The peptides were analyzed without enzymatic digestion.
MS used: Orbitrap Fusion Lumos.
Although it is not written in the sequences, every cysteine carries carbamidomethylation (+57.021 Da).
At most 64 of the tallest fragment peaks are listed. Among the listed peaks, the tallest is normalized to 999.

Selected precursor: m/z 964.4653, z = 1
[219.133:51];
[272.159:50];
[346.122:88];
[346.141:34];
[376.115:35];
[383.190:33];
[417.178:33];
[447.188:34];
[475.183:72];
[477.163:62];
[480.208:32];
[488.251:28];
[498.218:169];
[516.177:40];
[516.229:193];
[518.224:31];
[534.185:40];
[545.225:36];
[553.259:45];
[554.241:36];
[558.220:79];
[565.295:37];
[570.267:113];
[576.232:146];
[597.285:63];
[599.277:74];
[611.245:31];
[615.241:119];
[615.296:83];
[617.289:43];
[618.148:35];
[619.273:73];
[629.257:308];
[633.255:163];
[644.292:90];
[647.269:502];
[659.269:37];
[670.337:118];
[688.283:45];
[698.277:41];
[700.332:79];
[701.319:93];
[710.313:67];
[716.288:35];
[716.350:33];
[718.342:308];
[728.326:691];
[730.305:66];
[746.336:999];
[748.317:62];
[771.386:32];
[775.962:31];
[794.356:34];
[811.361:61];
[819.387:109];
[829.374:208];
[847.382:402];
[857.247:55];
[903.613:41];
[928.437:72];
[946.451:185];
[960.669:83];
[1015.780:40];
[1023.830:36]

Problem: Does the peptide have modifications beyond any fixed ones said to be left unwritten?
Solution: The answer is no.

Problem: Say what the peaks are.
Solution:
| m/z | ion |
|---|---|
| 219.13 | y(2) |
| 272.16 | b(3) |
| 346.12 | int TED |
| 346.14 | int DMV |
| 376.12 | int EDM |
| 383.19 | b(4)-H2O |
| 447.19 | int DMVT |
| 475.18 | int EDMV |
| 477.16 | int TEDM |
| 498.22 | b(5)-H2O |
| 516.23 | b(5) |
| 619.27 | a(6) |
| 629.26 | b(6)-H2O |
| 647.27 | b(6) |
| 718.34 | a(7) |
| 728.33 | b(7)-H2O |
| 746.34 | b(7) |
| 794.36 | y(7) |
| 819.39 | a(8) |
| 829.37 | b(8)-H2O |
| 847.38 | b(8) |
| 946.45 | prec-H2O |

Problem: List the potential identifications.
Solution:
1. GLTEDMVTV (confidence 99%)

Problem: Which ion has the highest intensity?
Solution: Peak m/z 746.336 -> b(7): the first 7 residues (GLTEDMV), charge 1+.

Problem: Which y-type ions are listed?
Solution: y2 and y7.

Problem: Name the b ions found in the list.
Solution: b3, b5, b6, b7 and b8.